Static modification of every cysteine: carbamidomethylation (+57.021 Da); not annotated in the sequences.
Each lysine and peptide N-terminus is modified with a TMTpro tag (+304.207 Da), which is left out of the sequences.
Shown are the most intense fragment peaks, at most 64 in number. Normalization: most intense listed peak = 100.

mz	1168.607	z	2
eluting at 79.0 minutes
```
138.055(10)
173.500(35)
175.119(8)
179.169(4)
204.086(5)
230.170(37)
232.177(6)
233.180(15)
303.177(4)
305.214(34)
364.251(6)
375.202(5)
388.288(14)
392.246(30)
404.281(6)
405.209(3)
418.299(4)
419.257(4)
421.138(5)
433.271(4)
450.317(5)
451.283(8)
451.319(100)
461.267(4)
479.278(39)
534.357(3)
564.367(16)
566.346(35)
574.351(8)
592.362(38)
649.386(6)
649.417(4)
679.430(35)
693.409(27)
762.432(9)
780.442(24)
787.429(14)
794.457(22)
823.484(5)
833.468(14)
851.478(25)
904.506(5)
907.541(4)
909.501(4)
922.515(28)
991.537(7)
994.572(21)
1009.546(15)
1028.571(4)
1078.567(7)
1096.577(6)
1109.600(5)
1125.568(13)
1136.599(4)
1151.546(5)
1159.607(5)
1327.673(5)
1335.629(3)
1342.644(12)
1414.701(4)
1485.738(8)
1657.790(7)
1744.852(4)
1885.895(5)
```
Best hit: SSITSAASSMDSLDIDK
Confidence: confident
Modified residues: only the fixed ones
Molecular formula: C85[13C]14H168N20[15N]4O37S
Calculated mass: 2335.2074 Da
Explained intensity: 73%
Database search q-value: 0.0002
Protein: Ras association (RalGDS/AF-6) and pleckstrin homology domains 1 (Raph1, A0A8I6A272)
Position in protein: 210-226
Species: Rattus norvegicus
Observed mass: 2335.199 Da
Assigned peaks:
305.214 → intact tag
364.251 → a1
392.246 → b1
421.138 → internal SSMD
451.283 → a2
451.319 → y1
461.267 → b2-H2O
479.278 → b2
564.367 → a3
566.346 → y2
574.351 → b3-H2O
592.362 → b3
679.430 → y3
693.409 → b4
762.432 → b5-H2O
780.442 → b5
794.457 → y4
823.484 → a6
833.468 → b6-H2O
851.478 → b6
904.506 → b7-H2O
907.541 → y5
922.515 → b7
991.537 → b8-H2O
994.572 → y6
1009.546 → b8
1078.567 → b9-H2O
1096.577 → b9
1109.600 → y7
1159.607 → parent-H2O++
1327.673 → y9
1342.644 → b11
1414.701 → y10
1485.738 → y11
1657.790 → b14
1744.852 → y14
1885.895 → b16

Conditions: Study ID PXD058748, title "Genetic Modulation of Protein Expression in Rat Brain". Sample organism: Rattus norvegicus. Protease used: trypsin. Tandem mass spectra were obtained on Orbitrap Fusion by means of HCD fragmentation.